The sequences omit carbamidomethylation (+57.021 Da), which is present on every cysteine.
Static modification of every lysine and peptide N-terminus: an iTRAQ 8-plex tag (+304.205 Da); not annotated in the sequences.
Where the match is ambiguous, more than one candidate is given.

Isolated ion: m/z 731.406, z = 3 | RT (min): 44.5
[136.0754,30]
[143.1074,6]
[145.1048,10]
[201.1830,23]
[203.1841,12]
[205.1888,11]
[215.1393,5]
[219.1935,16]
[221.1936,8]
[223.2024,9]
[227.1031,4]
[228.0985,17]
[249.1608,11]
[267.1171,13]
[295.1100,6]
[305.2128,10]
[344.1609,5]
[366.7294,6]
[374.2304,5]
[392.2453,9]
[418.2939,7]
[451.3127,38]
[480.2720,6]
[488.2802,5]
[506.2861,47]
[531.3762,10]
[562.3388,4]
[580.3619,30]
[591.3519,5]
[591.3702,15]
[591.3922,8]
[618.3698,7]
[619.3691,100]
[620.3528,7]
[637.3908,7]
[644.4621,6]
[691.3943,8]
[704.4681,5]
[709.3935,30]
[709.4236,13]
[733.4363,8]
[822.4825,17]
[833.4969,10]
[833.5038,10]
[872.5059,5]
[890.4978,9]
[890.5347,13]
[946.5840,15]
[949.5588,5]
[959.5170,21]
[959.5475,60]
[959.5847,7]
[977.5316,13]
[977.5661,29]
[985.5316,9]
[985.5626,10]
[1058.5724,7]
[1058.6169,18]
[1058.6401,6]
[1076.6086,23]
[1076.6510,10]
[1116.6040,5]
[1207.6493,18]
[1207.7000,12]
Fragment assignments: 451.3127: y1+; 580.3619: y2+; 709.3935: y3+; 822.4825: y4+; 985.5626: y5+; 1116.6040: y6+; 392.2453: b1+; 506.2861: b2+; 619.3691: b3+; 833.5038: b5+; 890.5347: b6+; 977.5661: b7+; 1076.6086: b8+; 1207.6493: b9+; 691.3943: y3-H2O+; 488.2802: b2-H2O+; 872.5059: b6-H2O+; 959.5475: b7-H2O+; 1058.6169: b8-H2O+; 591.3702: a3+; 949.5588: a7+; 215.1393: int(IT); 267.1171: int(MY-CO); 295.1100: int(MY); 136.0754: Imm-Y; 305.2128: tag ion
Rank 1: SNLITGSVMYIEEK (0.99)
Mods: only the fixed ones; Chemical formula: C83[13C]14H162N22[15N]2O30S; Calculated monoisotopic mass: 2191.2020 Da; Share of listed intensity explained: 61%; Cleavages seen: 12 of 13; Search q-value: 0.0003; Precursor neutral mass: 2191.196 Da; Residues the ladder does not order: I4-T5

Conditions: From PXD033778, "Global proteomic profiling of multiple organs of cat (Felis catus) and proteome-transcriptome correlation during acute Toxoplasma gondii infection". The sample is from Felis catus. The sample: time: 7 days post-infection. Digestion enzyme: trypsin. The instrument in this experiment was TripleTOF 5600.